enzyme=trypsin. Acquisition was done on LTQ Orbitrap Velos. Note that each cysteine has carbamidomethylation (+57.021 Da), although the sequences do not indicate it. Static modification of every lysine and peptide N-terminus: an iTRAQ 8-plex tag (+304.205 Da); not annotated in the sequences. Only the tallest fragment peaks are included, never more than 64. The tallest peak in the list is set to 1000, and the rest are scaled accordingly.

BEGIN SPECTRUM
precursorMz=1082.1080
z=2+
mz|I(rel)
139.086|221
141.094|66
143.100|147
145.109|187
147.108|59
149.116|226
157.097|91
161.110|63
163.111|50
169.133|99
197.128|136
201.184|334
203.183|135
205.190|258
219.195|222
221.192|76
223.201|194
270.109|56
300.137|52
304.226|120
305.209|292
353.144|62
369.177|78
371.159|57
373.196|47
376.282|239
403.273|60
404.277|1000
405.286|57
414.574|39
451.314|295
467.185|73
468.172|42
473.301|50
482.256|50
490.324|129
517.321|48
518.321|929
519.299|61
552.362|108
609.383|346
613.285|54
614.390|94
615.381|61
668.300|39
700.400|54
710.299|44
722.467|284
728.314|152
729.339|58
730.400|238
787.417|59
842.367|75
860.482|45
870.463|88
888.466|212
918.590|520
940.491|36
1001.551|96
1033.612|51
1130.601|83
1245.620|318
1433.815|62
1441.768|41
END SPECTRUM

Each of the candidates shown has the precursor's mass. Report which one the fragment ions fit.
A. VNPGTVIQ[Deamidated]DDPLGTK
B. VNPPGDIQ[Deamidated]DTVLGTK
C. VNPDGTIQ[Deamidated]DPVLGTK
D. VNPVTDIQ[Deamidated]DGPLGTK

C: VNPDGTIQ[Deamidated]DPVLGTK.

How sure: almost certain
Labelled peaks:
451.314,y1 +K
552.362,y2 +T
609.383,y3 +G
722.467,y4 +L
918.590,y6 +PV
1033.612,y7 +D
1433.815,y11
404.277,b1 +V
518.321,b2 +N
615.381,b3 +P
730.400,b4 +D
787.417,b5 +G
888.466,b6 +T
1001.551,b7 +I
1130.601,b8 +Q[Deamidated]
1245.620,b9 +D
870.463,b6-H2O
376.282,a1
490.324,a2
169.133,internal PV-CO
197.128,internal PV
270.109,internal PDG
305.209,whole tag